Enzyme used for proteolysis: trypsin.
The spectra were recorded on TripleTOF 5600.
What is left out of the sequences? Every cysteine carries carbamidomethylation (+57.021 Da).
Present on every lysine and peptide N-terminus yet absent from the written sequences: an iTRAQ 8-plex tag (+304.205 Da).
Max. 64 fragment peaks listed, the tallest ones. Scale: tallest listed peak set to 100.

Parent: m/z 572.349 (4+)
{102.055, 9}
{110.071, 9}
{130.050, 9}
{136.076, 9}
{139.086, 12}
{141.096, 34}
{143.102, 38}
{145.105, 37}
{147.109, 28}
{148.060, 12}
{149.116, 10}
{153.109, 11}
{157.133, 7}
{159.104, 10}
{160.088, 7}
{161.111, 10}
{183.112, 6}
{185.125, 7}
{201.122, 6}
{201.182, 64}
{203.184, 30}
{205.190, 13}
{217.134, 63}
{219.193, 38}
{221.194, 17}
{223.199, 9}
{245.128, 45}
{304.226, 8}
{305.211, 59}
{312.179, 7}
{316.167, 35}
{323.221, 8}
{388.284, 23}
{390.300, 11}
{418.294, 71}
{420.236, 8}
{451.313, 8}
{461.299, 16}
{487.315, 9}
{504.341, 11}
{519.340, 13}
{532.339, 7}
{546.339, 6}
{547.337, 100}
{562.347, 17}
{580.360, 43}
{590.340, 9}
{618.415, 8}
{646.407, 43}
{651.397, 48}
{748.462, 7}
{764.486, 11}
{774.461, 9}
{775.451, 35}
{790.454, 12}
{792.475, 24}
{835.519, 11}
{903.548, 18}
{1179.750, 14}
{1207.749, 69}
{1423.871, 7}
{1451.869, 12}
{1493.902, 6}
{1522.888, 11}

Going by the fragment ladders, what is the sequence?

Since the precursor at m/z 572.349 has charge 4+, its neutral mass is 2285.367 Da.

From a start of water plus a proton (19.018), the y ions read from the C-terminal end:
y1 148.060: +129.042 = E
y2 580.360: +432.300 = K(+304.21)
y3 651.397: +71.037 = A
y4 764.486: +113.089 = L/I
y5 835.519: +71.033 = A
MH+ exceeds the last y ion by 1450.86, corresponding to a stretch of undetermined residues

b series | from N-terminus | start H+ (1.007):
b1 418.294: +417.287 = L/I with the terminal +304.21
b2 547.337: +129.043 = E
b3 646.407: +99.070 = V
b4 775.451: +129.044 = E
b5 1207.749: +432.298 = K(+304.21)
b7 1451.869: +244.120 = a gap (could be F + P, or L/I + M, in either order)

Together the steps give LEVEK<gap 244.120>ALAKE, with each open stretch written as its mass. I and L are not distinguished.

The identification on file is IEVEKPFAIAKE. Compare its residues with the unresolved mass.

244.120 Da is PF, whose residues add up to 244.121.
Total: 2285.376 Da calculated, 2285.367 Da from the precursor.

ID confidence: 0.99
What each peak is:
148.060	y1
580.360	y2
651.397	y3
764.486	y4
835.519	y5
418.294	b1
547.337	b2
646.407	b3
775.451	b4
1207.749	b5
1451.869	b7
130.050	y1-H2O
562.347	y2-H2O
390.300	a1
519.340	a2
618.415	a3
1179.750	a5
1423.871	a7
316.167	int. PFA
748.462	int. KPFA
102.055	immonium E
305.211	tag ion